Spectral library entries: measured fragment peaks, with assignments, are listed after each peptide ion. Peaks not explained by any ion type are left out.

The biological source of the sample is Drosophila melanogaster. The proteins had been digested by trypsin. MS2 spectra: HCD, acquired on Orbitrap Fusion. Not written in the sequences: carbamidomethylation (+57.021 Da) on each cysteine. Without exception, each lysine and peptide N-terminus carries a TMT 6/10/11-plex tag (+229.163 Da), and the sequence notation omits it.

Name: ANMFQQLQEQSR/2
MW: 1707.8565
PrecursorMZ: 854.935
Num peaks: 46
112.087 6 imm R-NH3
120.080 15 imm F
158.092 13 y1-NH3
175.119 37 y1
214.152 4 int QL-CO
230.170 100 intact tag
242.149 7 int QL
245.124 8 y2-NH3
246.090 6 int NM
257.124 14 int QQ
262.150 10 y2
273.211 33 a1
276.133 13 int FQ
301.207 34 b1
372.198 4 y3-H2O
386.165 4 int QEQ
387.255 10 a2
390.209 24 y3
415.249 38 b2
499.251 4 int QLQE
518.295 24 a3
519.249 5 y4
546.290 35 b3
630.281 5 y5-NH3
647.309 14 y5
665.363 10 a4
693.357 37 b4
760.392 18 y6
793.423 7 a5
821.415 43 b5
845.927 6 prec-H2O(2+)
846.422 16 prec-NH3(2+)
888.454 19 y7
921.478 12 a6
932.453 6 b6-NH3
949.475 41 b6
999.484 6 y8-NH3
1016.510 12 y8
1062.560 20 b7
1163.579 27 y9
1190.615 9 b8
1294.615 13 y10
1319.651 6 b9
1391.634 7 y11-NH3
1408.658 27 y11
1447.719 5 b10
Estimated confidence: near certain

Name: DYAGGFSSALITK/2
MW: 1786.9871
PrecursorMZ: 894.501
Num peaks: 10
136.076 17 imm Y
230.169 100 intact tag
345.196 32 b1
376.275 41 y1
477.323 29 y2
508.259 13 b2
590.408 18 y3
693.339 16 b5
1085.511 14 b9
1198.594 35 b10
Estimated confidence: near certain

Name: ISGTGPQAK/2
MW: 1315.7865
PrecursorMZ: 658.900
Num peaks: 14
230.169 100 intact tag
315.259 19 a1
343.254 23 b1
376.274 50 y1
447.313 11 y2
487.308 9 b3
560.362 11 a4
588.354 7 b4
645.375 9 b5
649.893 8 prec-H2O(2+)
729.443 9 y5
870.489 12 b7
941.525 10 b8
974.546 25 y8
Estimated confidence: near certain

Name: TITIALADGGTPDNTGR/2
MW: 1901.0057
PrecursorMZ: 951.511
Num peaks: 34
112.087 8 imm R-NH3
158.092 10 y1-NH3
175.119 28 y1
230.169 88 intact tag
232.140 9 y2
244.093 9 int ADG
300.155 13 int LAD
303.223 12 a1
331.217 46 b1
416.306 20 a2
430.203 8 y4-NH3
444.302 32 b2
447.230 63 y4
517.356 7 a3
527.339 16 b3-H2O
545.344 50 b3
630.438 11 a4
640.424 8 b4-H2O
642.283 14 y6-NH3
658.433 34 b4
659.310 17 y6
729.470 46 b5
842.557 16 b6
874.400 100 y9
913.590 18 b7
989.429 18 y10
1028.618 18 b8
1060.461 17 y11
1173.547 16 y12
1243.710 7 b11
1244.587 34 y13
1357.670 30 y14
1458.716 21 y15
1571.797 9 y16
Estimated confidence: near certain